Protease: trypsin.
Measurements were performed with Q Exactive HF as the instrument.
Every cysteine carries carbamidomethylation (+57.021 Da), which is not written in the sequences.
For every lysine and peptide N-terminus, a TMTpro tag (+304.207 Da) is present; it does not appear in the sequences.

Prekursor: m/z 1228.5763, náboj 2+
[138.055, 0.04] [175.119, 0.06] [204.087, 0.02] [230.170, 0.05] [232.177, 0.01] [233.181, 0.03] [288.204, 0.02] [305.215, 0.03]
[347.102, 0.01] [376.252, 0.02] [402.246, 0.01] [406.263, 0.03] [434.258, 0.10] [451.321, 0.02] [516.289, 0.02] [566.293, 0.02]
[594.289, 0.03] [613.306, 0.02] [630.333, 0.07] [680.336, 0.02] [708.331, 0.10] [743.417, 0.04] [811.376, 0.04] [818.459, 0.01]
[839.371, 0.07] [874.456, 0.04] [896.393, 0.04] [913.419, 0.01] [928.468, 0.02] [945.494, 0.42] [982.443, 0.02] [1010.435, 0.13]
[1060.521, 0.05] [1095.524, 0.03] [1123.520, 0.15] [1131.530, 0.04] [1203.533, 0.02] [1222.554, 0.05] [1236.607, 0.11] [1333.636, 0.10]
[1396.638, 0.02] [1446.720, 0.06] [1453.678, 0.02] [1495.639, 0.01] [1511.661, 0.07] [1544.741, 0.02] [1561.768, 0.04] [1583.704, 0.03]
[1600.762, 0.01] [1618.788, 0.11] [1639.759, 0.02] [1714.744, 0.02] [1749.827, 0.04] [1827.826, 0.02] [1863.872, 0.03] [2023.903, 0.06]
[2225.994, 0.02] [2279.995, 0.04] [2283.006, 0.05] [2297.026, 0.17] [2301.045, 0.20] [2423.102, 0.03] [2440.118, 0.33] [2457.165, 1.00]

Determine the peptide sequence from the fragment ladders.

Converting the precursor at m/z 1228.5763 (2+) to neutral mass gives 2455.138 Da.

y ladder from the C-terminus, baseline water + proton = 19.018:
y1 175.119: +156.101 = R
y2 288.204: +113.085 = L/I
y3 402.246: +114.042 = N
y4 516.289: +114.043 = N
y5 630.333: +114.044 = N
y6 743.417: +113.084 = L/I
y7 874.456: +131.039 = M
y8 945.494: +71.038 = A
y9 1060.521: +115.027 = D
y11 1333.636: +273.115 = a mass that would fit C(+57.02) + L/I, or S + W
y12 1446.720: +113.084 = L/I
What remains between the final y ion and the whole peptide (MH+)? 1009.43 = a stretch of undetermined residues

From the N-terminus, the b series, with one proton (1.007) as its origin:
b1 434.258: +433.251 = E with the terminal +304.21
b2 594.289: +160.031 = C(+57.02)
b3 708.331: +114.042 = N
b4 839.371: +131.040 = M
b5 896.393: +57.022 = G
b6 1010.435: +114.042 = N
b7 1123.520: +113.085 = L/I
b8 1236.607: +113.087 = L/I
b9 1396.638: +160.031 = C(+57.02)
b10 1511.661: +115.023 = D

The spectrum is assigned to ECNMGNLICDAMINNNLR, calculated mass 2455.140 Da. The steps do not tell L from I, so the letters chosen there are not shown by the ladders.

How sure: near certain, 99%
Fragment assignments: y1 = 175.119, y2 = 288.204, y3 = 402.246, y4 = 516.289, y5 = 630.333, y6 = 743.417, y7 = 874.456, y8 = 945.494, y9 = 1060.521, y11 = 1333.636, y12 = 1446.720, b1 = 434.258, b2 = 594.289, b3 = 708.331, b4 = 839.371, b5 = 896.393, b6 = 1010.435, b7 = 1123.520, b8 = 1236.607, b9 = 1396.638, b10 = 1511.661, y5-NH3 = 613.306, y8-NH3 = 928.468, y10-NH3 = 1203.533, y14-NH3 = 1600.762, a1 = 406.263, a2 = 566.293, a3 = 680.336, a4 = 811.376, a6 = 982.443, a7 = 1095.524, int(CDA) = 347.102, whole tag = 305.215